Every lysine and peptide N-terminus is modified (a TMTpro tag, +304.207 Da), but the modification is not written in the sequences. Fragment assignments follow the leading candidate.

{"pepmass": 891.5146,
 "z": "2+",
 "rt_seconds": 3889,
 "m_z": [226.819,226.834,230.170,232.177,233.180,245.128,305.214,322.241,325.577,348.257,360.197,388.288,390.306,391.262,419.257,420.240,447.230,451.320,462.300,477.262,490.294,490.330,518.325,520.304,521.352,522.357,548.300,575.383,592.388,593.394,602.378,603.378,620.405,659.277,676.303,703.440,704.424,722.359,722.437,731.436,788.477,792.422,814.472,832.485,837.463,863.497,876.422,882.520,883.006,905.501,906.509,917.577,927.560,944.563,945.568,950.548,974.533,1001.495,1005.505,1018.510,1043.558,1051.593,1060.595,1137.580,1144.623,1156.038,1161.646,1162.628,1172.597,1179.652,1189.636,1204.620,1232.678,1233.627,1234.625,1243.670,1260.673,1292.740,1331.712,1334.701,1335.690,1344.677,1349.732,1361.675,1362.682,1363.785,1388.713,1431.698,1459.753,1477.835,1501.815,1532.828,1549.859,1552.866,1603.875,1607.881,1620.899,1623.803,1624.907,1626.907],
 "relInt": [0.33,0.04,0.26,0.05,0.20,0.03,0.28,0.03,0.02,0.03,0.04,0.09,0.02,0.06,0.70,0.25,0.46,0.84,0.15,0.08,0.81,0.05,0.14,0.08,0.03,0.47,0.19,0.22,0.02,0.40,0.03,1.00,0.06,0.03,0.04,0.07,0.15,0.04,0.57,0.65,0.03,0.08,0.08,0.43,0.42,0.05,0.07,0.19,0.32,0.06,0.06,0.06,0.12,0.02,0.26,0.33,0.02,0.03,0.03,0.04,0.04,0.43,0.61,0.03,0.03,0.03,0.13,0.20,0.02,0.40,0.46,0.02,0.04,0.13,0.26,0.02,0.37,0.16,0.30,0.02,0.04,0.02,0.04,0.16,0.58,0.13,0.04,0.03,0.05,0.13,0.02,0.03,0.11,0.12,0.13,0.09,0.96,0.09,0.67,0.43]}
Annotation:
  305.21 cleaved tag
  391.26 a1
  419.26 b1
  451.32 y1
  462.30 a2
  490.29 b2
  522.36 y2
  575.38 a3
  593.39 y3
  603.38 b3
  703.44 a4
  704.42 y4-H2O
  722.44 y4
  731.44 b4
  814.47 b5-H2O
  832.49 b5
  837.46 y5
  883.01 precursor-NH3^2
  917.58 a6
  927.56 b6-H2O
  945.57 b6
  950.55 y6
  1051.59 y7
  1060.60 b7
  1161.65 y8-H2O
  1162.63 y8-NH3
  1179.65 y8
  1189.64 b8
  1232.68 a9
  1260.67 b9
  1292.74 y9
  1331.71 b10
  1363.79 y10
Plausible peptides:
* NAIQTLDEAAK [secure, 99%]
Modified residues: only the fixed ones; Formula: C65[13C]14H134N16[15N]4O25; Monoisotopic mass: 1781.0180 Da; Intensity explained: 60%; Bonds covered: 10 of 10; Source protein: Glutamate dehydrogenase (Bd0717, Q6MPX2); Organism: Bdellovibrio bacteriovorus; Stretches of unproven order: none

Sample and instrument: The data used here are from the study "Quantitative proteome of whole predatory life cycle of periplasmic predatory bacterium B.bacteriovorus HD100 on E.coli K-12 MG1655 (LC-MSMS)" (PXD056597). Sample source (organism): Bdellovibrio bacteriovorus HD100. Experimental condition: strain: HD100 and K-12 MG1655; material: cell pellet; genotype: wild type; medium: Ca/HEPES buffer. Proteins were subjected to digestion with trypsin. The instrument used was Orbitrap Fusion Lumos.